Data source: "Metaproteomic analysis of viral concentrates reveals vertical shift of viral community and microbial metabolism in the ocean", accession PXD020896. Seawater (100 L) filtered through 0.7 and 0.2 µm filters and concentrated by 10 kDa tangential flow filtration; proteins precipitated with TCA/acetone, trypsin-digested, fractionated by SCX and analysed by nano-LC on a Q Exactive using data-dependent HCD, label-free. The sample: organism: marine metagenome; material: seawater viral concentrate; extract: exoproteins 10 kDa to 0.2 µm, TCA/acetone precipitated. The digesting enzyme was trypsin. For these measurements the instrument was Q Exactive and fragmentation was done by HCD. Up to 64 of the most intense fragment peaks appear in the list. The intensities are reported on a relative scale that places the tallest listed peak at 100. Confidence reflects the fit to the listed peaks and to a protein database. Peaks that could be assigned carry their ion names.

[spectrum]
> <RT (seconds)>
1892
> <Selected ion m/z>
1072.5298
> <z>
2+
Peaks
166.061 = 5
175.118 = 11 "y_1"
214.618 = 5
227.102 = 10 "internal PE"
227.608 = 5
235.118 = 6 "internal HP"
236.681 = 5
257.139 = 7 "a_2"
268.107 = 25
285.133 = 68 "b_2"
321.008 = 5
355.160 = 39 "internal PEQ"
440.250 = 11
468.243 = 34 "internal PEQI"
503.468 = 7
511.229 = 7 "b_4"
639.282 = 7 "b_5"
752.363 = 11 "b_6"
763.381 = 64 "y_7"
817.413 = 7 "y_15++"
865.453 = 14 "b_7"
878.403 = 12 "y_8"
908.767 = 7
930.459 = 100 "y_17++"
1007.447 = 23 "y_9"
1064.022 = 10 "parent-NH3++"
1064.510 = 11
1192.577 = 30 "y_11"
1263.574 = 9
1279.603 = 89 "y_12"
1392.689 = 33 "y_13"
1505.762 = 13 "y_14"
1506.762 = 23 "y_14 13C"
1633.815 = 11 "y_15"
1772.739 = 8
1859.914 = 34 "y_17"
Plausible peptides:
1. FHPEQIISGKEDAANNFAR (90%)
2. FHPEQLISGKEDAANNFAR (10%)
PTMs: none
Molecular formula: C94H142N28O30
Theoretical neutral mass: 2143.0447 Da
Error: +0.2 ppm
Intensity explained: 87%
Observed mass: 2143.045 Da
Order not fixed by the main ion series: F1-H2, P3-E4, G9-K10, A13-A18